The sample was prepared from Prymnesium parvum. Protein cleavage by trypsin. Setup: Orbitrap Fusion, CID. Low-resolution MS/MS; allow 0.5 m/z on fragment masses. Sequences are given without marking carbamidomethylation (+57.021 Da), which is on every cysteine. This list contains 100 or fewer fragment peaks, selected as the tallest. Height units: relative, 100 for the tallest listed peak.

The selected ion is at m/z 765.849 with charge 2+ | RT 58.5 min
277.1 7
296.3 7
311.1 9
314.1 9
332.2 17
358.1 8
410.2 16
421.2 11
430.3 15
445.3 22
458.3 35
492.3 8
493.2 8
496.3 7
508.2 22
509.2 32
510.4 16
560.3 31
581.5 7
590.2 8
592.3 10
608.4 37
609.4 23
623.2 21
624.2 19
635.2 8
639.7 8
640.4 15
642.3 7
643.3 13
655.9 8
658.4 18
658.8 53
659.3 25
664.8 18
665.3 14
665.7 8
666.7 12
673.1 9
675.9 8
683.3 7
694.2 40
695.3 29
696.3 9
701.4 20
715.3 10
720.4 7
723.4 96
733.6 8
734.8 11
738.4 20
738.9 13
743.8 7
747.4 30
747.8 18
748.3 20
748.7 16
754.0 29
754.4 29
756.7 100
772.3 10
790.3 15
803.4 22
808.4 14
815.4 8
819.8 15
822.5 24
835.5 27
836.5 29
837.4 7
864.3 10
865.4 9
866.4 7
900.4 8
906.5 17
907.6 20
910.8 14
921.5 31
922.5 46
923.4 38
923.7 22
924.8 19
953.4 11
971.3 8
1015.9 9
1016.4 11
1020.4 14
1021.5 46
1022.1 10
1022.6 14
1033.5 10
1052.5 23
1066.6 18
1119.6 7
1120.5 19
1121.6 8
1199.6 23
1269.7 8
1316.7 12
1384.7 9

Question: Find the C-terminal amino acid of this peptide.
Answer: K, lysine.

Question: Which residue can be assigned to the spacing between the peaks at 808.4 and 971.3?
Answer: With a residue mass of 163.1, tyrosine (Y) matches the gap of 162.9.

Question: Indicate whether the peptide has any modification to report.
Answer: Modified: yes (oxidation on M4).

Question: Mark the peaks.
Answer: b3-H2O or y3-H2O (314.1); b3 or y3 (332.2); y4 (445.3); y5 (560.3); b5-H2O (590.2); b5 (608.4); y11-H2O^2 (655.9); y11^2 (664.8); y6 (723.4); precursor-H2O^2 (756.7); b7-H2O (790.3); b7 (808.4); y7 (822.5); b8-H2O (953.4); b8 (971.3); y9 (1052.5); y10 or b10 (1199.6); b12 (1384.7)

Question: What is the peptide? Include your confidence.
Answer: TTEM(ox)ETVYDLGQK (99%)

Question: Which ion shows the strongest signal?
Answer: The identity of the m/z 756.7 peak is precursor-H2O^2: the whole peptide after loss of water.